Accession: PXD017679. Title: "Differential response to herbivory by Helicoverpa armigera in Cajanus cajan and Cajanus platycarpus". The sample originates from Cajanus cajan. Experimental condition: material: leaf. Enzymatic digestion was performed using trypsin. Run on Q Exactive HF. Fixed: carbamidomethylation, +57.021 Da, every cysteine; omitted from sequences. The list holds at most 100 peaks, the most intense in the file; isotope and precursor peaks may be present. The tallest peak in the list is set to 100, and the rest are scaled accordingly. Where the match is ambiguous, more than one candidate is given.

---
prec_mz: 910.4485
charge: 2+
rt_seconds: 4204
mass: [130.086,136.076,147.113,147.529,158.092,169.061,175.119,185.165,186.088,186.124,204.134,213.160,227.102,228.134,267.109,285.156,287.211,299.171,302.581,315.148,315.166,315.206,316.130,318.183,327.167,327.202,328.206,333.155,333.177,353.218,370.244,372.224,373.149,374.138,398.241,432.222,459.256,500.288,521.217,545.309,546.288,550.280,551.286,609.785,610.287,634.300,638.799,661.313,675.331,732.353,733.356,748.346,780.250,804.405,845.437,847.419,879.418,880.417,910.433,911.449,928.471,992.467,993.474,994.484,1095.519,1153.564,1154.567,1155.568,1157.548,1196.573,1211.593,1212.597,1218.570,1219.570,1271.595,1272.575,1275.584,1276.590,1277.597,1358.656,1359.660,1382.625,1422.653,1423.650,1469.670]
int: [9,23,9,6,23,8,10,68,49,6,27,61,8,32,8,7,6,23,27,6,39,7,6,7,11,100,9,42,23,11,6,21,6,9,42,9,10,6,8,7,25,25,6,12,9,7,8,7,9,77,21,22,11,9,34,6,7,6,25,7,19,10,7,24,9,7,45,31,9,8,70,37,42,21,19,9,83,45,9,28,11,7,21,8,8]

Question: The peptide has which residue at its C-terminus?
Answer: K = lysine.

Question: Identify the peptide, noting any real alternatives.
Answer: VINAFGPEM(ox)IGENVEGK [99%]

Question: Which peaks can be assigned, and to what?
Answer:
- 130.086: y1-17
- 147.113: y1
- 158.092: internal NA-28
- 185.165: a2
- 186.088: internal NA
- 186.124: y2-18
- 204.134: y2
- 213.160: b2
- 227.102: internal PE
- 228.134: internal IN
- 299.171: internal INA
- 315.166: y3-18
- 327.202: b3
- 328.206: b3+i
- 333.155: internal NAF
- 333.177: y3
- 370.244: a4
- 374.138: internal PEM(ox)
- 398.241: b4
- 545.309: b5
- 546.288: y5
- 609.785: y11^2
- 610.287: y11^2+i
- 675.331: y6
- 732.353: y7
- 733.356: y7+i
- 845.437: y8
- 928.471: y9-64
- 992.467: y9
- 993.474: y9+i
- 1154.567: y11-64
- 1155.568: y11-64+i
- 1211.593: y12-64
- 1212.597: y12-64+i
- 1218.570: y11
- 1219.570: y11+i
- 1275.584: y12
- 1276.590: y12+i
- 1277.597: y12+2i
- 1358.656: y13-64
- 1359.660: y13-64+i
- 1422.653: y13
- 1423.650: y13+i

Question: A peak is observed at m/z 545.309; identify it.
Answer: Ion: b5. m/z: 545.309. Corresponds to the first 5 residues (VINAF), charge 1+.

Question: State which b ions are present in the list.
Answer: b2, b3, b4 and b5.

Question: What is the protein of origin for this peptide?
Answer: PsbP C-terminal domain-containing protein (KK1_009132, A0A151TSA0), residues 191 to 207.

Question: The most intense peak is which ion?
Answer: It is b3 at m/z 327.202: the first 3 residues (VIN), charge 1+.